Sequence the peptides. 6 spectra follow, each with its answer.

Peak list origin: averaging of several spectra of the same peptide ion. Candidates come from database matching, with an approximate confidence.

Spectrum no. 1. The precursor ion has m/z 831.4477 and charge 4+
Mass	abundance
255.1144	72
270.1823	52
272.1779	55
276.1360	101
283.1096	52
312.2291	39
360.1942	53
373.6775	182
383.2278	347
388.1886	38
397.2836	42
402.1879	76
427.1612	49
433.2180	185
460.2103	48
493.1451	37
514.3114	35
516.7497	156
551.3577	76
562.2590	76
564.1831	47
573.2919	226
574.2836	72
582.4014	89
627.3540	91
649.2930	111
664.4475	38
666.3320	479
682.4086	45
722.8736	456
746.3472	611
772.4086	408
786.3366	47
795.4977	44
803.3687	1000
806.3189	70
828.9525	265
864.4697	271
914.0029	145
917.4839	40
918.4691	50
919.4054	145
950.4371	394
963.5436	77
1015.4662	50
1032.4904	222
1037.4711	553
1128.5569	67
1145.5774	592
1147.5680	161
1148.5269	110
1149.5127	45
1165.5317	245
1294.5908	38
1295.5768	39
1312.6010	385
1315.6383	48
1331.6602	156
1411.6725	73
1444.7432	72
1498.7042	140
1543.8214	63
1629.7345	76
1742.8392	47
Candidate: M(ox)AKNLILWLVIAVVLMSVFQSFGPSESNGR
Confidence in the match: fairly high
Other candidates: none found
Assignments:
y8 803.3687
y7 746.3472
y10 1037.4711
y9 950.4371
y12 1312.6010
y11 1165.5317
y4 433.2180
y7 2+ 373.6775
y14 1498.7042
y6 649.2930
int(FQ) 276.1360
y15 1629.7345
y8 2+ 402.1879
y5 562.2590
y13 1411.6725
int(AVV) 270.1823
y8-NH3 786.3366
y16 1742.8392
int(LVIA) 397.2836
y12-NH3 1295.5768
int(VVL) 312.2291
y12-H2O 1294.5908

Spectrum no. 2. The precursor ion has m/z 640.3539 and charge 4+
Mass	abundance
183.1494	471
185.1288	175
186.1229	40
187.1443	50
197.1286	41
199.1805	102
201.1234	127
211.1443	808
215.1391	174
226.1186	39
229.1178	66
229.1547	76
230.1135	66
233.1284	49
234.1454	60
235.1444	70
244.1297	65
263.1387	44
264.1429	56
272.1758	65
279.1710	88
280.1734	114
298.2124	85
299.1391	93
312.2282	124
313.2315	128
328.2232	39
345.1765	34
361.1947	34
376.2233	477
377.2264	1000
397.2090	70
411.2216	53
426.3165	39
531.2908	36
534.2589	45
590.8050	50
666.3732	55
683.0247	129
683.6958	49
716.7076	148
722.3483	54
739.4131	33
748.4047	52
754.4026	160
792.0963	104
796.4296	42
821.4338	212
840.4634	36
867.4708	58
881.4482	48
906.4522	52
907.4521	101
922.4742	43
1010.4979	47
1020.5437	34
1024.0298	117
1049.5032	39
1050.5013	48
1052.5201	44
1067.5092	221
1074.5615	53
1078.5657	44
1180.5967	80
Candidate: ALILTPTRELAAQIGENVRDYSK
Confidence in the match: fairly high
Other candidates: none found
Assignments:
y9 1067.5092
b2 185.1288
y20 3+ 754.4026
y19 3+ 716.7076
y18 3+ 683.0247
y18 2+ 1024.0298
y21 3+ 792.0963
b3 298.2124
y10 1180.5967
y3 397.2090
y2 234.1454
y19 2+ 1074.5615
y10 2+ 590.8050
y9-H2O isotope 1050.5013
y7 881.4482
y8 1010.4979
y9 2+ 534.2589
y9-H2O 1049.5032
int(ILT) 328.2232

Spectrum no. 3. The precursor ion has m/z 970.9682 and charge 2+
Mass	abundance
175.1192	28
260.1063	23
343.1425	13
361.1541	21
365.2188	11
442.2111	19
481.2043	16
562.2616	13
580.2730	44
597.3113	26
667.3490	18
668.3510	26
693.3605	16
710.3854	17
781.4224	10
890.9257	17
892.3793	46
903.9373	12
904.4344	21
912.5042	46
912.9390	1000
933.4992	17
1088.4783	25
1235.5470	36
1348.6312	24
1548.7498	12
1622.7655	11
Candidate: MQTVIFGRPGC(cam)PYC(cam)VR
Confidence in the match: fairly high
Other candidates: none found
Assignments:
y4-NH3 580.2730
y1 175.1192
b2 260.1063
b3 361.1541
b4-H2O 442.2111
b8 933.4992
b3-H2O 343.1425

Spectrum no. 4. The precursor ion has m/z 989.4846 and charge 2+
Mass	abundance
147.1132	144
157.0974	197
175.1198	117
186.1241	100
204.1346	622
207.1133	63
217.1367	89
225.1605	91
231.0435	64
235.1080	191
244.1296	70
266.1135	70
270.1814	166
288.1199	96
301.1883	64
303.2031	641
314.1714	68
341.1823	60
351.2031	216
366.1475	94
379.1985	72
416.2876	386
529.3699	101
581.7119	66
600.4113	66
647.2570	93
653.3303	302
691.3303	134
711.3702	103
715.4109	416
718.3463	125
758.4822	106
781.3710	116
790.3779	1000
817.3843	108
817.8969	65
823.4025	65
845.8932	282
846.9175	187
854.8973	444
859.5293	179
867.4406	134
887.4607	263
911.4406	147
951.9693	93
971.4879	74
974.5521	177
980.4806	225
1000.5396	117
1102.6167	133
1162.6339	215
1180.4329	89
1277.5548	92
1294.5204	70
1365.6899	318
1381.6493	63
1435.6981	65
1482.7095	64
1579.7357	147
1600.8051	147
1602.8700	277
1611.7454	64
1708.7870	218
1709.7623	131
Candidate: GVLPTC(gsh)QDTGTAIIVGK
Confidence in the match: high
Other candidates: none found
Assignments:
y3 303.2031
y2 204.1346
y14 2+ 854.8973
y4 416.2876
y14-H2O 2+ 845.8932
parent-H2O 2+ 980.4806
y14 1708.7870
b2 157.0974
y9 859.5293
y10 974.5521
b3 270.1814
y15 2+ 911.4406
y1 147.1132
y11 1102.6167
y14 isotope 1709.7623
y8 758.4822
y5 529.3699
y2-H2O 186.1241
y16-H2O 2+ 951.9693
y6 600.4113
y13 1611.7454

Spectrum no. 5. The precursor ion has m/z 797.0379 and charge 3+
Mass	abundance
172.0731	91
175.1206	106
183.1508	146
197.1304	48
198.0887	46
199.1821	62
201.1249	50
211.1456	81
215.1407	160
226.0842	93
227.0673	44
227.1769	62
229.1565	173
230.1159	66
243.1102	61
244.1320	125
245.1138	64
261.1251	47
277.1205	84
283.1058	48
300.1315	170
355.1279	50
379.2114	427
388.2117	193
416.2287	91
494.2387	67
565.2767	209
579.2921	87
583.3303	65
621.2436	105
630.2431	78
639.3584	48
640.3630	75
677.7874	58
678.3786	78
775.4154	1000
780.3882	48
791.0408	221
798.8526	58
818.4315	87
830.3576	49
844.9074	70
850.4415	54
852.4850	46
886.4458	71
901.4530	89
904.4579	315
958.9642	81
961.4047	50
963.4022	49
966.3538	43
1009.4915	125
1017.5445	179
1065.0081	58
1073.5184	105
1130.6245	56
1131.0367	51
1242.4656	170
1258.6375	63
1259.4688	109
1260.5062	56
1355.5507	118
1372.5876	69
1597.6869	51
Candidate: QDQTDIEMFELLEPIADGFR, carrying a sodium ion in place of a proton (+21.982 Da) at an undetermined site
Confidence in the match: high
Other candidates: none found
Assignments:
y7 775.4154
y3 379.2114
y8 904.4579
parent-H2O 3+ 791.0408
y5 565.2767
y7 2+ 388.2117
y9 1017.5445
b10-NH3 1242.4656
int(PI-CO) 183.1508
y17 2+ 1009.4915
b11-NH3 1355.5507
y1 175.1206
y18 2+ 1073.5184
b2-H2O 226.0842
y15 2+ 901.4530
y16 2+ 958.9642
int(PI) 211.1456
y8-H2O 886.4458
y14 2+ 844.9074
b11 1372.5876
y4 494.2387
int(QT) 230.1159
int(LL-CO) 199.1821
int(LL) 227.1769
y18-NH3 2+ 1065.0081
y10 1130.6245
y19 2+ 1131.0367
b13-NH3 1597.6869
b3-NH3 355.1279
b8 961.4047
b7 830.3576
y13 2+ 780.3882
b2-NH3 227.0673

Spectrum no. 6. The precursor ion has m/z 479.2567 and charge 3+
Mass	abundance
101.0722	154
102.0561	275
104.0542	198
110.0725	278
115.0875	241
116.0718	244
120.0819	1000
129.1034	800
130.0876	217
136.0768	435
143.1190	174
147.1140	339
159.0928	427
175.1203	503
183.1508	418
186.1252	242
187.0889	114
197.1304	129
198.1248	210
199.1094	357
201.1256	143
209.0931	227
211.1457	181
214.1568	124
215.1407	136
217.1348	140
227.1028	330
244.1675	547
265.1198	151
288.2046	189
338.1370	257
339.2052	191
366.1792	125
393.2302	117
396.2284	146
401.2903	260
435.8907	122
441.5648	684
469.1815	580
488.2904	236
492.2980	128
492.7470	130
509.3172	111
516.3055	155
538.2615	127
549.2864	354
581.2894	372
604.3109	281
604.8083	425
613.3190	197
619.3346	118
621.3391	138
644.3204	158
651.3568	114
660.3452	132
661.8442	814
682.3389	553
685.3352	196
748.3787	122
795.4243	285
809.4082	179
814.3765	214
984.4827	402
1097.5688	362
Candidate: LPQLGIEFSGPGAK, carrying a sodium ion in place of a proton (+21.982 Da) at an undetermined site
Confidence in the match: high
Other candidates: none found
Assignments:
imm. F 120.0819
y13 2+ 661.8442
y13 3+ 441.5648
y12-NH3 2+ 604.8083
a2 183.1508
y10 984.4827
y11 1097.5688
y11 2+ 549.2864
y12-H2O 2+ 604.3109
imm. E 102.0561
y8 814.3765
y12 2+ 613.3190
y7 685.3352
b3 339.2052
b2 211.1457
imm. Q 101.0722
int(PQLG) 396.2284
y10 2+ 492.7470
y6 538.2615
b5 509.3172

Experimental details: The sample is from Escherichia coli. Fragmented using HCD.